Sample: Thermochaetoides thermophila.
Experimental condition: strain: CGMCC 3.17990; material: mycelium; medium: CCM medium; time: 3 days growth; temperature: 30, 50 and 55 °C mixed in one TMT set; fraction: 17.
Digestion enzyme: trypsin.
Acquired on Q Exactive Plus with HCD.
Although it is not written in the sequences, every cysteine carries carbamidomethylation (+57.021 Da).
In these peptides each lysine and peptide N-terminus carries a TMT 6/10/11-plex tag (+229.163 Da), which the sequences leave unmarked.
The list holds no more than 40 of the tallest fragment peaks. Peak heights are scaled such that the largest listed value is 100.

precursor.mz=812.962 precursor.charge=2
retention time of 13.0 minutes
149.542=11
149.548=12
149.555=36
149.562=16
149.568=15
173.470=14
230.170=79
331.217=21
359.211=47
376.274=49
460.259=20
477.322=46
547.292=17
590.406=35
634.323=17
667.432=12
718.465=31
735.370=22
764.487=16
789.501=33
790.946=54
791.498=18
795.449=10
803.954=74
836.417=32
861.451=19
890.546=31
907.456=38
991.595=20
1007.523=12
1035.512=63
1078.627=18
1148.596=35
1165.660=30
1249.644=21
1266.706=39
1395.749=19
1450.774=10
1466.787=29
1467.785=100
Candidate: ETSSTTAQLTK (confident, 99%)
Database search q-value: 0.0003 | Organism: Chaetomium thermophilum | Observed mass: 1623.909 Da | Residues whose order the peaks leave open: none
Fragment matches: intact tag (230.17), a1 (331.22), b1 (359.21), y1 (376.27), b2 (460.26), y2 (477.32), b3 (547.29), y3 (590.41), b4 (634.32), y4 (718.47), b5 (735.37), y5 (789.50), prec-H2O++ (803.95), b6 (836.42), y6 (890.55), b7 (907.46), y7 (991.60), a8 (1007.52), b8 (1035.51), y8 (1078.63), b9 (1148.60), y9 (1165.66), b10 (1249.64), y10 (1266.71)